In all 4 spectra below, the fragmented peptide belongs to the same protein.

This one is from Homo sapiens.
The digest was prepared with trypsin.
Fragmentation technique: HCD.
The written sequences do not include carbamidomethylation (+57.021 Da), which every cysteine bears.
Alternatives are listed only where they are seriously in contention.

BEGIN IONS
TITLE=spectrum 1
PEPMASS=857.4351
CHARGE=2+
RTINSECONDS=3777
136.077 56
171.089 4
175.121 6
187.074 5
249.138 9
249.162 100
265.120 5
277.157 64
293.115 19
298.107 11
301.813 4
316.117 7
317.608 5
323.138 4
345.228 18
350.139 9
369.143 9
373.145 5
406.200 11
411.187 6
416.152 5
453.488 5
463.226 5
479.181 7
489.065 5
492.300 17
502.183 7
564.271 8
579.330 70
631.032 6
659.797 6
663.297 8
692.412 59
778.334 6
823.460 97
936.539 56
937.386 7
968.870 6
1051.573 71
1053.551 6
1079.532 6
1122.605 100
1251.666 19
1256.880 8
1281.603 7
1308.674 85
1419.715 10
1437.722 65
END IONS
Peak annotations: 175.121 (y1), 345.228 (y3), 492.300 (y4), 579.330 (y5), 692.412 (y6), 823.460 (y7), 936.539 (y8), 1051.573 (y9), 1122.605 (y10), 1251.666 (y11), 1308.674 (y12), 1437.722 (y13), 277.157 (b2), 406.200 (b3), 463.226 (b4), 663.297 (b6), 778.334 (b7), 1419.715 (y13-18), 249.162 (a2), 187.074 (int(EG)), 265.120 (int(YE-28)), 293.115 (int(YE)), 298.107 (int(EGE-18)), 316.117 (int(EGE)), 350.139 (int(YEG)), 479.181 (int(YEGE)), 136.077 (imm. Y)
Rank 1: LYEGEADIMISFAVR - 99%

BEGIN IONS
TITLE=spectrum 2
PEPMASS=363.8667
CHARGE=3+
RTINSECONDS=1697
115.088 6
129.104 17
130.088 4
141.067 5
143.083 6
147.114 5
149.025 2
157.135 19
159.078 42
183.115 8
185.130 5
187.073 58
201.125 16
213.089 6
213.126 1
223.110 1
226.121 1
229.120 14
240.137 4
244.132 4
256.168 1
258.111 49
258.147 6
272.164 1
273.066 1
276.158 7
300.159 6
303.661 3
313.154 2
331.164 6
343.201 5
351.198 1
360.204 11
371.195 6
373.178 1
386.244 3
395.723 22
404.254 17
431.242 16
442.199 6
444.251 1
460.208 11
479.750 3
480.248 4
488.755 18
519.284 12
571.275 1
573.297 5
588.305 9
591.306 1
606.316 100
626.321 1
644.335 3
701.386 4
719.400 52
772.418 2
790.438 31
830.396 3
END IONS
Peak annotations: 147.114 (y1), 276.158 (y2), 404.254 (y3), 519.284 (y4), 606.316 (y5), 303.661 (y5^2+), 719.400 (y6), 360.204 (y6^2+), 790.438 (y7), 395.723 (y7^2+), 431.242 (y8^2+), 488.755 (y9^2+), 229.120 (b2), 300.159 (b3), 371.195 (b4), 129.104 (y1-18), 130.088 (y1-17), 258.147 (y2-18), 386.244 (y3-18), 588.305 (y5-18), 701.386 (y6-18), 351.198 (y6-18^2+), 479.750 (y9-18^2+), 201.125 (a2), 272.164 (a3), 343.201 (a4), 115.088 (int(AA-28)), 143.083 (int(AA)), 157.135 (int(AI-28)), 159.078 (int(DA-28)), 185.130 (int(AI)), 187.073 (int(DA)), 244.132 (int(DK)), 256.168 (int(AAI)), 258.111 (int(DAA)), 313.154 (int(SDK-18)), 331.164 (int(SDK)), 373.178 (int(DKE)), 444.251 (int(ISDK)), 460.208 (int(SDKE)), 480.248 (y9-18^2+ iso1)
Rank 1: IDAAISDKEK - 99%

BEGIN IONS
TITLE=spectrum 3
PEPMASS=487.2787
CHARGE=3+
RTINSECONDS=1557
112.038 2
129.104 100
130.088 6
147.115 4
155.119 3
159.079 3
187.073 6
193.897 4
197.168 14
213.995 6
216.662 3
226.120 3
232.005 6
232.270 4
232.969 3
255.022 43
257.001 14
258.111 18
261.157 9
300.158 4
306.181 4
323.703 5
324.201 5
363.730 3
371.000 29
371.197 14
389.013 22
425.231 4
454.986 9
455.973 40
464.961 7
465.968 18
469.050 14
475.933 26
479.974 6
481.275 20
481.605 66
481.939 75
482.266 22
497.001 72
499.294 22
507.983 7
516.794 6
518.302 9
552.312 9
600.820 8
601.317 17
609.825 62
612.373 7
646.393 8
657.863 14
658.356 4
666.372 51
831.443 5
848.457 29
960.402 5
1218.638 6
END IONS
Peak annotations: 147.115 (y1), 261.157 (y2), 518.302 (y4), 646.393 (y5), 323.703 (y5^2+), 848.457 (y7), 481.275 (y8^2+), 516.794 (y9^2+), 552.312 (y10^2+), 1218.638 (y11), 609.825 (y11^2+), 666.372 (y12^2+), 499.294 (b5), 612.373 (b6), 129.104 (y1-18), 130.088 (y1-17), 831.443 (y7-17), 600.820 (y11-18^2+), 601.317 (y11-17^2+), 657.863 (y12-17^2+), 482.266 (b5-17), 481.605 (precursor-17^3+), 258.111 (int(DAA)), 300.158 (int(IDA)), 371.197 (int(IDAA)), 481.939 (precursor-17^3+ iso1)
Rank 1: KIDAAISDKEKNK - 99%

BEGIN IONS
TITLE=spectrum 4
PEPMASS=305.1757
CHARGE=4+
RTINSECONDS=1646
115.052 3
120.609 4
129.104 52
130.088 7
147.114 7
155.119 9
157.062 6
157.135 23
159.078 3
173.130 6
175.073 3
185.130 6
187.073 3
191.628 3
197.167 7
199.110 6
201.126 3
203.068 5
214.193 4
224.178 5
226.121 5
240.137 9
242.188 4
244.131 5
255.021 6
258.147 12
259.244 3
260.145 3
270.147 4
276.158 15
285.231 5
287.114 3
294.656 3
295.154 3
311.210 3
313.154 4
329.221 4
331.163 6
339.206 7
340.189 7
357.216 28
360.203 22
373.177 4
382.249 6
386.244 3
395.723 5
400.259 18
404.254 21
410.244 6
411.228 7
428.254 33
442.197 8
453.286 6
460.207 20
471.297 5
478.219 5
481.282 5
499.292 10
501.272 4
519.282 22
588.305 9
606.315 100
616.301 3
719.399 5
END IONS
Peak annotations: 147.114 (y1), 276.158 (y2), 404.254 (y3), 519.282 (y4), 260.145 (y4^2+), 606.315 (y5), 719.399 (y6), 360.203 (y6^2+), 395.723 (y7^2+), 242.188 (b2), 357.216 (b3), 428.254 (b4), 499.292 (b5), 129.104 (y1-18), 130.088 (y1-17), 258.147 (y2-18), 386.244 (y3-18), 501.272 (y4-18), 588.305 (y5-18), 294.656 (y5-18^2+), 224.178 (b2-18), 339.206 (b3-18), 340.189 (b3-17), 410.244 (b4-18), 411.228 (b4-17), 481.282 (b5-18), 214.193 (a2), 329.221 (a3), 400.259 (a4), 471.297 (a5), 157.135 (int(AI-28)), 159.078 (int(DA-28)), 173.130 (int(IS-28)), 175.073 (int(SD-28)), 185.130 (int(AI)), 187.073 (int(DA)), 201.126 (int(IS)), 203.068 (int(SD)), 244.131 (int(DK)), 313.154 (int(SDK-18)), 331.163 (int(SDK)), 373.177 (int(DKE)), 460.207 (int(SDKE))
Rank 1: KIDAAISDKEK - 99%

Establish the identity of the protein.
Stromelysin-1 (MMP3, P08254).

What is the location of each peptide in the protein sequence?
LYEGEADIMISFAVR (152-166), KIDAAISDKEK (387-397), KIDAAISDKEKNK (387-399), IDAAISDKEK (388-397).

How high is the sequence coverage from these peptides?
The coverage comes to 28 of 477 residues, or 6%.